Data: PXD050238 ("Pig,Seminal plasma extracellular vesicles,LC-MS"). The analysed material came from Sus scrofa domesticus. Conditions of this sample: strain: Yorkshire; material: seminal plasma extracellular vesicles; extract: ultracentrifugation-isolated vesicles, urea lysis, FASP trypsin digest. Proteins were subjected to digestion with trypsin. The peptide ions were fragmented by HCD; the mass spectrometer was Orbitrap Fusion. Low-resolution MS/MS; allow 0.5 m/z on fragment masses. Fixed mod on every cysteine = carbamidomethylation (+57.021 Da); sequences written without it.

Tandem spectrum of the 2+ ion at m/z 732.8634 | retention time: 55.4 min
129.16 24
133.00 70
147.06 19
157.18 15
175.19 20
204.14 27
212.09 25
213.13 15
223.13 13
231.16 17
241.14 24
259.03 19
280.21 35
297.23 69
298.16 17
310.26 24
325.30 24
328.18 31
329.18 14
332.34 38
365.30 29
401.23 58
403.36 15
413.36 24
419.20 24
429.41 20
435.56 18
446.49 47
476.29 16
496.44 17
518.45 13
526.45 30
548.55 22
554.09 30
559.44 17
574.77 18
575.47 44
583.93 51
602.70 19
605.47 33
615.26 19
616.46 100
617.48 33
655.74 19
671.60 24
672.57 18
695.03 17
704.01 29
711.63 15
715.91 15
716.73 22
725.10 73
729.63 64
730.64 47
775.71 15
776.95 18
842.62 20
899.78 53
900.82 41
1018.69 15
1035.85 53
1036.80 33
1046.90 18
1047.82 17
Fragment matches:
y1: 147.06
y2: 204.14
y4: 332.34
y5: 446.49
y6: 559.44
y7: 616.46
y8: 729.63
y9: 842.62
y10: 899.78
y11: 1046.90
b2: 259.03
b3: 419.20
y1-H2O: 129.16
y5-NH3: 429.41
b2-H2O: 241.14
b3-H2O: 401.23
b5-H2O: 605.47
a2: 231.16
y7 13C: 617.48
Ranked matches:
  EECFGLLGLNGAGK (confidence 99%)
PTMs: only the fixed ones | Formula: C63H101N17O21S | Calculated mass: 1463.7079 Da | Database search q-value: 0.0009 | Precursor neutral mass: 1463.712 Da